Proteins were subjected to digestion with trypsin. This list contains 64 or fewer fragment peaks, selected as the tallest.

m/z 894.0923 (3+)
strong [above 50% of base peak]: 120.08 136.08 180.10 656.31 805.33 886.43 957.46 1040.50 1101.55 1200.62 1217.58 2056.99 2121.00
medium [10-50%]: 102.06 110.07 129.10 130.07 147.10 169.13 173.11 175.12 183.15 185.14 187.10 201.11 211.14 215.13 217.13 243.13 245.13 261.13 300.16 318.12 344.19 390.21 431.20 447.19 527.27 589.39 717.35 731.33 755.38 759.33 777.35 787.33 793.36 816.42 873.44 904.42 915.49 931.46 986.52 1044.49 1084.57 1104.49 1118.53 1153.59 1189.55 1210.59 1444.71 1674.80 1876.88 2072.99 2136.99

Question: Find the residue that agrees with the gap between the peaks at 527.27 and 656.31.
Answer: The residue mass of glutamate (E) is 129.04, which matches the gap of 129.04.

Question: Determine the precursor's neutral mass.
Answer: Computed: 2679.255 Da. Method: (m/z − 1.00728) × 3.

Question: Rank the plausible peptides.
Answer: IM(+15.99)GELPFMATENIIM(+15.99)AMVEHGASR
Confidence: 0.90
Lower-ranked matches: IMGELPFM(+15.99)ATENIIM(+15.99)AMVEHGASR, probability 0.10

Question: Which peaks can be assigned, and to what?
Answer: y_19 (2121.00), imm(F) (120.08), y_9 (957.46), y_8 (886.43), y_6 (656.31), y_11 (1217.58), y_19-CH4SO (2056.99), y_10 (1104.49), b_4 (447.19), y_7 (755.38), y_5 (527.27), b_19-NH3 (2136.99), internal AMVE (431.20), y_1 (175.12), y_4 (390.21), internal GEL (300.16), imm(H) (110.07), y_22(2+) (1210.59), imm(E) (102.06), y_15 (1674.80), y_17 (1876.88), y_13 (1444.71)

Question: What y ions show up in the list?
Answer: y1, y4, y5, y6, y7, y8, y9, y10, y11, y13, y15, y17, y19 and y22.

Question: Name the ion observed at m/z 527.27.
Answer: That peak, m/z 527.27, is y_5: the last 5 residues (HGASR), charge 1+.

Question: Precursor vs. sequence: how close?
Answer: Error +0.8 ppm vs. calculated m/z 894.0916.